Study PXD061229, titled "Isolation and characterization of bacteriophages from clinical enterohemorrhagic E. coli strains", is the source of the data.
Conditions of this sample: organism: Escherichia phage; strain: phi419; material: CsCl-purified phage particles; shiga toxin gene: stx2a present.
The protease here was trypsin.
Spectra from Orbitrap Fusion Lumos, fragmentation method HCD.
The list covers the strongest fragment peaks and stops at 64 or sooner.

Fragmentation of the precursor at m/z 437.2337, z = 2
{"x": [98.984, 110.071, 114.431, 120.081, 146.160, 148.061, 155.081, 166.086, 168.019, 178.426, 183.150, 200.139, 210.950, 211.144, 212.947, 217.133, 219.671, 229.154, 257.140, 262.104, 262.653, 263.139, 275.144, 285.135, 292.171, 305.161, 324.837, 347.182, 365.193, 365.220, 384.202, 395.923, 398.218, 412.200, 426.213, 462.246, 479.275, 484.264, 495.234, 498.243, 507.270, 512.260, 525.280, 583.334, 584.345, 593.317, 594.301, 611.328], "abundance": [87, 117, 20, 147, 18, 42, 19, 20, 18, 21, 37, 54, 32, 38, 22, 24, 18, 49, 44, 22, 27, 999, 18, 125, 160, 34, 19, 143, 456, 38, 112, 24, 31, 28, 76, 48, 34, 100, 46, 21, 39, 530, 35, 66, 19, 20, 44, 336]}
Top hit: NIHFVPF - 85%
Modified residues: none
Monoisotopic mass: 872.4545 Da
Bond coverage: 4 of 6
Cleavage: one end was not made by the enzyme
Order not shown by the fragments: N1-H3
Annotated peaks:
110.071,imm(H)
120.081,imm(F)
166.086,y1
200.139,a2
257.140,internal HF-CO
263.139,y2
285.135,internal HF
347.182,b3-H2O
365.193,b3
384.202,internal HFV
398.218,internal IHF
484.264,a4
495.234,b4-NH3
512.260,b4
583.334,a5
593.317,b5-H2O
594.301,b5-NH3
611.328,b5